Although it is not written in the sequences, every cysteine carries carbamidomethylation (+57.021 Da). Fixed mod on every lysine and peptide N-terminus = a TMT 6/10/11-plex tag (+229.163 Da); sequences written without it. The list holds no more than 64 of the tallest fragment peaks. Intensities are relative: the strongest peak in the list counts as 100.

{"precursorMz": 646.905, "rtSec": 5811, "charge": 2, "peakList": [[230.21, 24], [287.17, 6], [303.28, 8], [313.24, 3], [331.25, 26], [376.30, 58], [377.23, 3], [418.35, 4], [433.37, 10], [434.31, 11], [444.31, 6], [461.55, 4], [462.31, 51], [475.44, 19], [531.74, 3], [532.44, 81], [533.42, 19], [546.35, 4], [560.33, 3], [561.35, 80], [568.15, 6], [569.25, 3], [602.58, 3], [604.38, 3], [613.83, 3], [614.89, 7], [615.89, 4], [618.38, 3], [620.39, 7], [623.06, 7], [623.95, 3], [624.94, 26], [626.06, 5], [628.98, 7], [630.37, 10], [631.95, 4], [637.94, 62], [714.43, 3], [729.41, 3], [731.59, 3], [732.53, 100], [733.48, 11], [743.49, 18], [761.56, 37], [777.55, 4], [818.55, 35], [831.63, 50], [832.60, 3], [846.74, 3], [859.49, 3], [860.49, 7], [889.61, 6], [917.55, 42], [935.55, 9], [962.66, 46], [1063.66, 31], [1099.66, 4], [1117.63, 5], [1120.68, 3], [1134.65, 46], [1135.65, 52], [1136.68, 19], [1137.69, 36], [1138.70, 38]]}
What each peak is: y1 +K (376.30); y2 +V (475.44); y3 +G (532.44); y5 +SL (732.53); y6 +V (831.63); y7 +M (962.66); b1 +T (331.25); b2 +M (462.31); b3 +V (561.35); b5 +SL (761.56); b6 +G (818.55); b7 +V (917.55); b2-H2O (444.31); b4-H2O (630.37); b5-H2O (743.49); a1 (303.28); a2 (434.31); a4 (620.39); a7 (889.61); prec-H2O(2+) (637.94); y1 iso1 (377.23); y5 iso1 (733.48); y6 iso1 (832.60)
Assignment: TMVSLGVK
Certainty: 99%
Molecular formula: C52[13C]8H107N11[15N]2O15S
Calculated mass: 1291.7939 Da
Share of listed intensity explained: 64%
Backbone bonds with an ion: 6 of 7
Precursor neutral mass: 1291.795 Da

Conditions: Taxon: Homo sapiens. Experimental condition: run type: fraction series; strain: Jurkat; material: cells; health: T-cell acute lymphoblastic leukemia cell line; time: 4 hours; tmt channels: vehicle (DMSO) x3, ALV1 1 µM, ALV2 1 µM; fraction: 7. Proteins were cut into peptides with trypsin. Data were collected with CID fragmentation on Orbitrap Fusion Lumos. MS2 resolution: low (0.5 m/z tolerance).